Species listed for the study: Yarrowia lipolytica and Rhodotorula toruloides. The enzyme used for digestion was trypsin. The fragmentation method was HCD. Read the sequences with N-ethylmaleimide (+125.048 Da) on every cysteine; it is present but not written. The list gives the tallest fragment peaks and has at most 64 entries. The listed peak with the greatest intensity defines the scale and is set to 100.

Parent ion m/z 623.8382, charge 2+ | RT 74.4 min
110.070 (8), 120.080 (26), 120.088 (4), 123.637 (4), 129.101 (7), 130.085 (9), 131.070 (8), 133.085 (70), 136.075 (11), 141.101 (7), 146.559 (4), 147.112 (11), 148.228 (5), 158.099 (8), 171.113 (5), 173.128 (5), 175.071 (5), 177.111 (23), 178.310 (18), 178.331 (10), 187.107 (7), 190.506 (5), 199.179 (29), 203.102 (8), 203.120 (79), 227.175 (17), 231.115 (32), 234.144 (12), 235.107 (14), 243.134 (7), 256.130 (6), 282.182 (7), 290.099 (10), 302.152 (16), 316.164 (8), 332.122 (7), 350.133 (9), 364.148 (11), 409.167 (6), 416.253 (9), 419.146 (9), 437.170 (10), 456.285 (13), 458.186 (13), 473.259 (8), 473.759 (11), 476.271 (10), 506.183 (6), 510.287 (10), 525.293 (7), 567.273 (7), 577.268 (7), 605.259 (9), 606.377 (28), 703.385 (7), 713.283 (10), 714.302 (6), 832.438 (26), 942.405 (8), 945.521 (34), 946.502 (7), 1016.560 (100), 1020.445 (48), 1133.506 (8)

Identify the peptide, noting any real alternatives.
* MVALENILESK | 99%

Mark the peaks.
147.112 [y1], 234.144 [y2], 476.271 [y4], 703.385 [y6], 832.438 [y7], 945.521 [y8], 473.259 [y8++], 1016.560 [y9], 231.115 [b2], 302.152 [b3], 129.101 [y1-H2O], 130.085 [y1-NH3], 203.120 [a2]

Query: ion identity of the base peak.
The signal at m/z 1016.560 corresponds to y9, namely the last 9 residues (ALENILESK), charge 1+.

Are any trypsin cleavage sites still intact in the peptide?
There are none.